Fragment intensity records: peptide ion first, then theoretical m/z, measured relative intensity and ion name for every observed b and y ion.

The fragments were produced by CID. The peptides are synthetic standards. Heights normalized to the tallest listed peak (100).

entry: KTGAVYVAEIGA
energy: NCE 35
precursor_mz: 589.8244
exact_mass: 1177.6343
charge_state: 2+
mz: [230.150,260.160,287.171,358.208,360.208,389.203,395.727,457.277,460.240,460.248,516.790,545.301,559.309,620.340,719.409,722.372,790.446,821.440,892.477,919.488,949.499,1032.572,1050.547,1089.594]
i: [0.9,11.7,0.4,3.5,2.3,5.1,0.4,25.1,22.2,22.2,47.3,100.0,12.9,11.5,29.2,19.1,14.8,4.5,0.2,41.7,1.3,28.3,4.5,0.6]
annotation: ["b2","y3","b3","b4","b7^2","y4","b8^2","b5","y5","b9^2","b10^2","b11^2","y6","b6","b7","y7","b8","y8","y9","b9","y10","b10","y11","b11"]

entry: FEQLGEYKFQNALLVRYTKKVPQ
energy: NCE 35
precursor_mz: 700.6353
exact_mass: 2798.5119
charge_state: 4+
mz: [234.150,244.129,277.118,300.197,343.198,373.561,405.177,411.256,432.253,448.950,471.293,472.629,498.245,510.644,518.261,553.330,559.838,571.779,575.282,599.388,602.353,616.380,635.809,645.051,646.348,672.922,692.830,704.325,708.440,728.349,734.385,742.420,761.427,765.462,784.891,799.121,829.491,841.433,841.808,852.804,863.499,867.388,885.155,890.967,903.025,967.073,995.483,1019.600,1048.604,1050.549,1118.668,1141.636,1142.552,1231.752,1270.610,1327.229,1529.916]
i: [0.1,3.2,7.0,0.2,0.6,0.1,10.2,0.3,0.1,0.3,0.6,0.5,0.1,1.3,6.1,1.3,1.0,0.8,3.2,0.6,2.6,4.6,1.3,5.8,1.6,10.7,0.5,0.1,2.1,2.5,0.1,10.2,100.0,10.6,0.5,50.7,4.5,0.4,73.9,5.2,0.3,2.1,15.0,0.1,9.0,0.8,0.6,0.1,0.5,0.1,0.1,1.0,0.9,0.1,0.2,0.1,0.1]
annotation: ["y6^3","y2","b2","y5^2","y3","y9^3","b3","y10^3","y7^2","y11^3","y4","y12^3","b8^2","y13^3","b4","y14^3","y9^2","b9^2","b5","y5","y15^3","y10^2","b10^2","y16^3","b16^3","y11^2","b11^2","b6","y12^2","b12^2","b18^3","y18^3","y19^3","y13^2","b13^2","y20^3","y14^2","b14^2","y21^3","b21^3","y7","b7","b22^3","b15^2","y15^2","y16^2","b8","y8","y17^2","b17^2","y9","y19^2","b9","y10","b10","b22^2","y13"]

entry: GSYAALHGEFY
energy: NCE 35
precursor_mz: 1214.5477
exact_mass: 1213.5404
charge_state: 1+
mz: [379.161,450.198,458.192,515.214,563.282,652.273,700.341,757.363,765.357,836.394,886.405,907.431,1033.474,1070.494,1157.526]
i: [0.7,2.2,0.3,0.8,3.2,49.6,50.5,19.1,13.9,10.4,72.4,8.0,100.0,6.3,0.8]
annotation: ["b4","b5","y3","y4","b6","y5","b7","b8","y6","y7","b9","y8","b10","y9","y10"]

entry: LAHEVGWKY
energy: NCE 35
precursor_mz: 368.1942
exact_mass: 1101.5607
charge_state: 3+
mz: [161.597,182.081,185.128,226.119,248.631,275.653,277.142,304.164,310.176,322.187,326.676,391.198,397.203,451.230,459.727,461.251,495.246,496.255,550.298,553.277,607.320,652.345,781.388,793.399]
i: [0.2,7.6,2.0,2.5,2.2,11.8,13.2,3.2,7.0,5.4,3.4,1.0,1.1,8.5,17.4,2.5,100.0,54.6,4.8,41.1,1.4,2.3,2.1,3.9]
annotation: ["b3^2","y1","b2","b4^2","y3^2","b5^2","y4^2","b6^2","y2","b3","y5^2","y6^2","b7^2","b4","y7^2","b8^2","y8^2","y3","b5","y4","b6","y5","y6","b7"]

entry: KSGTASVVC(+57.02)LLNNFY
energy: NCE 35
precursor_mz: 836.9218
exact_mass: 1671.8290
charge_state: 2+
mz: [273.156,316.174,329.150,374.203,443.193,445.241,502.266,532.273,557.235,631.341,670.320,672.851,730.409,746.385,783.404,890.440,943.434,1003.524,1042.503,1116.608,1141.571,1228.603,1230.651,1299.640,1344.694,1400.688,1457.709,1491.762,1544.741]
i: [0.3,0.1,5.5,1.1,3.5,3.6,0.8,2.8,9.1,20.0,9.3,11.1,46.6,100.0,7.4,13.0,27.1,21.1,14.7,44.1,2.5,3.5,13.0,1.3,9.8,1.0,0.9,0.4,0.1]
annotation: ["b3","b7^2","y2","b4","y3","b5","b10^2","b6","y4","b7","y5","b13^2","b8","b14^2","y6","b9","y7","b10","y8","b11","y9","y10","b12","y11","b13","y12","y13","b14","y14"]

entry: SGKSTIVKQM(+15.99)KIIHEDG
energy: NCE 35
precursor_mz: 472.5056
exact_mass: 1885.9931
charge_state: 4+
mz: [145.061,191.066,229.088,231.121,271.148,287.663,310.519,320.109,320.160,337.198,342.172,359.530,360.188,401.245,402.229,405.545,406.219,438.568,439.923,461.235,465.274,479.737,509.945,523.304,538.792,538.956,543.766,566.319,570.252,574.320,581.654,600.661,602.840,604.661,607.814,657.348,659.382,673.388,683.336,764.414,784.453,801.483,807.930,811.431,848.974,871.977,929.541,958.466,1086.525]
i: [1.2,7.3,1.5,1.9,0.6,2.1,0.7,4.1,4.1,4.6,14.5,2.0,4.0,4.2,13.5,3.8,6.4,25.1,35.0,41.0,5.1,0.7,3.1,100.0,15.2,15.2,5.4,63.3,36.0,26.4,13.0,12.8,16.5,15.0,25.6,55.5,10.3,10.1,11.5,0.9,1.0,2.6,3.3,2.7,0.2,0.2,0.2,0.8,0.1]
annotation: ["b2","y2","y4^2","b5^2","y7^3","b6^2","b9^3","y3","y8^3","b7^2","y6^2","b10^3","b4","b8^2","b11^3","y10^3","y7^2","y11^3","b12^3","b5","b9^2","y8^2","y13^3","b14^3","b10^2","y14^3","y9^2","b15^3","y5","b6","y15^3","y16^3","b11^2","b16^3","y10^2","y11^2","b12^2","b7","y6","y13^2","b14^2","b8","y14^2","y7","b15^2","y15^2","b9","y8","y9"]

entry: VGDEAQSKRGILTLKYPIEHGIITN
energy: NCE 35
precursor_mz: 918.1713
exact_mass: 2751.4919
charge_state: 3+
mz: [272.124,347.193,392.203,401.167,408.198,448.745,460.277,472.204,486.249,497.272,514.760,517.298,571.302,578.803,600.262,642.851,654.357,678.367,687.294,699.393,734.910,749.917,783.400,798.957,806.459,815.389,863.001,880.489,891.512,896.484,929.015,969.562,971.490,985.557,993.536,1028.512,1033.610,1050.078,1077.126,1118.608,1141.596,1147.119,1156.600,1176.674,1203.661,1254.680,1260.203,1284.695,1310.726,1327.219,1355.728,1397.779,1468.812,1498.826,1596.907,1611.911,1724.995,1759.970,1782.016,1970.107]
i: [1.5,3.1,0.3,3.1,0.8,0.4,1.0,3.0,2.1,0.6,1.0,2.3,5.1,2.6,5.3,1.6,17.1,16.4,1.8,3.5,44.9,14.8,10.0,75.1,4.0,3.6,9.3,86.6,2.3,2.6,3.7,4.0,9.3,31.9,62.1,2.6,4.6,54.5,6.7,88.9,14.5,24.6,59.9,8.0,100.0,12.2,66.2,18.8,7.1,0.3,1.7,5.2,5.9,3.8,2.2,1.5,0.1,0.8,0.2,0.1]
annotation: ["b3","y3","y7^2","b4","b8^2","y8^2","y4","b5","b9^2","y9^2","b10^2","y5","b11^2","y10^2","b6","y11^2","y6","b13^2","b7","y12^2","b14^2","y13^2","y7","b15^2","y14^2","b8","y15^2","b16^2","y16^2","y8","b17^2","y17^2","b9","b18^2","y9","b10","y18^2","b19^2","y19^2","b20^2","b11","b21^2","y10","y21^2","b22^2","b12","b23^2","y11","b24^2","y24^2","b13","y12","b14","y13","b15","y14","y15","b16","y16","b18"]

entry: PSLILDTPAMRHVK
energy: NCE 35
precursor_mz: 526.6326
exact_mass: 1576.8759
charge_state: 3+
mz: [185.092,246.181,270.174,298.176,371.213,383.240,411.260,419.739,470.263,539.341,584.319,598.329,639.371,640.861,666.858,670.382,697.403,716.392,740.919,741.419,837.472,838.472,908.509,939.519,1039.549,1054.546,1167.630]
i: [5.0,1.5,0.8,6.8,0.7,7.9,13.3,6.3,100.0,0.9,35.5,0.3,25.7,33.0,5.7,2.1,60.4,6.1,43.3,43.3,0.1,1.7,0.8,0.7,0.2,0.5,0.1]
annotation: ["b2","y2","y4^2","b3","y6^2","y3","b4","y7^2","y8^2","y4","y10^2","b11^2","b6","y11^2","b12^2","y5","y12^2","b13^2","y13^2","y6","b8","y7","b9","y8","b10","y9","y10"]

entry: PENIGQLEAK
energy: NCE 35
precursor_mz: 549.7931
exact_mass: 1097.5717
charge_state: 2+
mz: [218.150,227.103,323.182,341.146,347.193,379.724,454.230,460.277,501.267,511.251,588.335,639.310,645.357,752.394,758.441,872.484,881.436,952.473,1001.526]
i: [14.7,25.5,0.6,29.4,5.8,0.4,24.8,10.8,1.0,2.3,6.3,6.5,100.0,4.2,24.5,89.6,15.8,4.3,14.7]
annotation: ["y2","b2","y6^2","b3","y3","y7^2","b4","y4","y9^2","b5","y5","b6","y6","b7","y7","y8","b8","b9","y9"]

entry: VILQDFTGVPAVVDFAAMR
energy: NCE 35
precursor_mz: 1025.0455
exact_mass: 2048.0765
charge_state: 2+
mz: [306.159,326.244,377.197,448.234,454.302,490.255,569.329,588.316,595.302,616.826,667.350,710.329,716.398,740.884,798.398,809.397,817.445,862.427,874.467,908.466,918.969,973.535,975.511,979.503,1070.588,1076.556,1141.625,1175.624,1232.646,1240.694,1333.693,1339.762,1454.789,1480.762,1595.789,1601.857,1672.895,1723.847,1743.932,1836.931,1874.972,1950.015]
i: [0.3,0.3,1.2,1.0,1.2,0.2,1.8,1.2,3.2,0.3,0.5,6.1,2.4,0.3,1.2,7.2,3.7,3.7,5.7,4.0,3.6,44.9,3.7,2.8,0.8,100.0,1.3,5.2,15.4,2.4,9.8,2.1,0.5,3.2,2.7,0.5,1.0,0.1,0.2,0.1,1.1,0.1]
annotation: ["y2","b3","y3","y4","b4","y9^2","b5","y11^2","y5","y12^2","y13^2","y6","b6","y14^2","y15^2","y7","b7","y16^2","b8","y8","y17^2","b9","y18^2","y9","b10","y10","b11","y11","y12","b12","y13","b13","b14","y14","y15","b15","b16","y16","b17","y17","b18","y18"]

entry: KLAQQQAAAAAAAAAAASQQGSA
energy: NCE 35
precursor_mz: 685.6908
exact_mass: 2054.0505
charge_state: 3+
mz: [221.145,234.108,242.186,285.174,313.223,349.203,362.167,420.240,441.282,490.226,491.277,526.796,562.315,569.341,577.258,597.833,633.352,648.295,668.870,697.399,704.389,719.332,739.907,768.436,783.423,790.369,839.473,847.453,861.406,910.510,911.482,932.443,939.993,981.548,983.509,1003.480,1052.585,1074.517,1123.622,1145.555,1194.659,1216.592,1265.696]
i: [0.1,2.0,1.4,0.4,1.1,0.3,7.4,0.7,2.3,8.9,4.7,4.9,10.2,5.1,23.7,15.1,43.2,17.9,64.5,2.3,71.3,11.4,100.0,1.6,82.4,7.8,5.4,29.1,11.1,3.7,21.6,4.3,33.0,1.8,9.3,1.3,1.2,0.5,0.9,0.8,1.4,0.3,0.4]
annotation: ["b4^2","y3","b2","b5^2","b3","b6^2","y4","b8^2","b4","y5","b10^2","b11^2","b12^2","b5","y6","b13^2","b14^2","y7","b15^2","b6","b16^2","y8","b17^2","b7","b18^2","y9","b8","b19^2","y10","b9","b20^2","y11","b21^2","b10","b22^2","y12","b11","y13","b12","y14","b13","y15","b14"]